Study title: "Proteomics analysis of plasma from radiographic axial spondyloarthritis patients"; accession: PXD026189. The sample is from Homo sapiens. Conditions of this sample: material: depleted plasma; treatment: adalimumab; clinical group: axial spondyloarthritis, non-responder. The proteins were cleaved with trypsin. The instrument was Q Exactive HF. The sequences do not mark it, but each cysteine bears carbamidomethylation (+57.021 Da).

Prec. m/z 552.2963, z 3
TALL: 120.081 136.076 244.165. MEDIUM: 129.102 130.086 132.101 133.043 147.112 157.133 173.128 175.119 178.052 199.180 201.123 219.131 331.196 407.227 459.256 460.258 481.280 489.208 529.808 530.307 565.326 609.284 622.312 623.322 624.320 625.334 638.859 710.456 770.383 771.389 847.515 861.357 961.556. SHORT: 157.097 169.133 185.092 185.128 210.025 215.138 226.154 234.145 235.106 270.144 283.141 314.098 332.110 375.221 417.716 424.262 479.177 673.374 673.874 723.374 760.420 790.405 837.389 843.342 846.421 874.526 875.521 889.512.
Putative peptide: VRVELLHNPAFCSL - 0.99
Chemical formula: C74H119N21O20S | Calculated mass: 1653.8661 Da | Share of listed intensity explained: 39% | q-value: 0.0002 | Taxon: Homo sapiens | Precursor neutral mass: 1653.867 Da | Residues the ladder does not order: V1-L6
Fragment annotation: 120.081 is b2-NH3++ | 132.101 is y1 | 133.043 is immonium C(cam) | 201.123 is y2-H2O | 219.131 is y2 | 283.141 is int(NPA) | 424.262 is b7++ | 481.280 is b8++ | 529.808 is b9++ | 530.307 is b9++ M+1 | 565.326 is b10++ | 638.859 is b11++ | 710.456 is b6 | 847.515 is b7 | 961.556 is b8